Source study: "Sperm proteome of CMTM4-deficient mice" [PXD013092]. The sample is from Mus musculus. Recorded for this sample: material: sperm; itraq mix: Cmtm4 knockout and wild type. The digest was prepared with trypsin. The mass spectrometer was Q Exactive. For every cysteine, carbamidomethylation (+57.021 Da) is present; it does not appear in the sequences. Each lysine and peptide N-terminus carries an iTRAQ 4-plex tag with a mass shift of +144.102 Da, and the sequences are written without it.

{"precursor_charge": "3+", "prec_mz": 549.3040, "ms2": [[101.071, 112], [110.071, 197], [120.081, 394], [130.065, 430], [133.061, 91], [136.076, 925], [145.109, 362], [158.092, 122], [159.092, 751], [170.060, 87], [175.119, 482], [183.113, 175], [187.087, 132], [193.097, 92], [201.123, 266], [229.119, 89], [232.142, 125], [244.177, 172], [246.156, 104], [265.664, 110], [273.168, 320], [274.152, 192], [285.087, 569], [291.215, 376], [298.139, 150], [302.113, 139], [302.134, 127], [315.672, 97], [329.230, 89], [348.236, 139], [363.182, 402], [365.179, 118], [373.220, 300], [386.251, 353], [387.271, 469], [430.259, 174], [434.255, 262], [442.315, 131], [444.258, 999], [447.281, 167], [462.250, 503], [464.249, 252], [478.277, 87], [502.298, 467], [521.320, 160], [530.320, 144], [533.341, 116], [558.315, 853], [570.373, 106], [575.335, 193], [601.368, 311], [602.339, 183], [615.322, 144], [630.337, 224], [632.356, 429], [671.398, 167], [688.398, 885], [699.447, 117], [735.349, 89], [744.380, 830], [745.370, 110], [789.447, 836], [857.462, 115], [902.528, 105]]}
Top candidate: EVAWNLTSVDLVR (0.99)
PTMs: only the fixed ones; Molecular formula: C71[13C]3H120N19[15N]O22; Calculated monoisotopic mass: 1644.8957 Da; Explained intensity: 43%; Observed mass: 1644.890 Da; Order not shown by the fragments: L11-V12
Fragment annotation: 444.258 b_3; 688.398 y_6; 789.447 y_7; 744.380 b_5; 159.092 Imm-W; 175.119 y_1; 387.271 y_3; 502.298 y_4; 145.109 intact tag; 601.368 y_5; 373.220 b_2; 630.337 b_4; 274.152 b_1; 602.339 a_4; 302.134 int SVD; 158.092 y_1-NH3; 857.462 b_6; 902.528 y_8; 246.156 a_1